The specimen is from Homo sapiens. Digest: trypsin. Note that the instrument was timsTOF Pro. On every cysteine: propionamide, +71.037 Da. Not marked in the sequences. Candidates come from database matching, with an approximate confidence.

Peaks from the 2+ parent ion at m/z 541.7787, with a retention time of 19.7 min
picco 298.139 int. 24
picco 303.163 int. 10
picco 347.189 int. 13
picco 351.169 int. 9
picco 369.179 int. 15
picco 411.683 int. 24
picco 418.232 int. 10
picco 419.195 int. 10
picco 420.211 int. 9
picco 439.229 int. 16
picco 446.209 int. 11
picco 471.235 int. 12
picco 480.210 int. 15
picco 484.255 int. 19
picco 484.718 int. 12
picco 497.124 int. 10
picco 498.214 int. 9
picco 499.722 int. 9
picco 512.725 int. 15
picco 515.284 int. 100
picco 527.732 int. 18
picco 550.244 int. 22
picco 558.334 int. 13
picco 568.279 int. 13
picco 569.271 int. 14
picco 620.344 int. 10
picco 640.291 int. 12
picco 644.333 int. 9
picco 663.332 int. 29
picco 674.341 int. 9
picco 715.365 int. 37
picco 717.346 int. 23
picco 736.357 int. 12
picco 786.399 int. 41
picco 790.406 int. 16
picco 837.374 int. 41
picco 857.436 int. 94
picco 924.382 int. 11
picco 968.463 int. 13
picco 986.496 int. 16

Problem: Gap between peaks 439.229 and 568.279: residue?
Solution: Gap: 129.050 | Match: glutamate (E) | Residue mass: 129.043

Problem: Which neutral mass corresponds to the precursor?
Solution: 1081.543 Da, where the mass equals 2 times (m/z − 1.00728).

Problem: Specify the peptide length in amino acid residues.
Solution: A total of 11 residues.

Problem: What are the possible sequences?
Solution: PQAAAEPAEAK (99%)

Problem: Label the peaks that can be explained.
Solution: 347.189 = y(3)+ | 418.232 = y(4)+ | 515.284 = y(5)+ | 644.333 = y(6)+ | 715.365 = y(7)+ | 786.399 = y(8)+ | 857.436 = y(9)+ | 439.229 = b(5)+ | 568.279 = b(6)+ | 736.357 = b(8)+ | 420.211 = y(9)-H2O++ | 968.463 = y(10)-NH3+ | 484.255 = y(10)-H2O++ | 351.169 = b(4)-NH3+ | 298.139 = int. AEP | 369.179 = int. AAEP

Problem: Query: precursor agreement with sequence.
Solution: Error in ppm: +2.3 (calculated m/z 541.7775).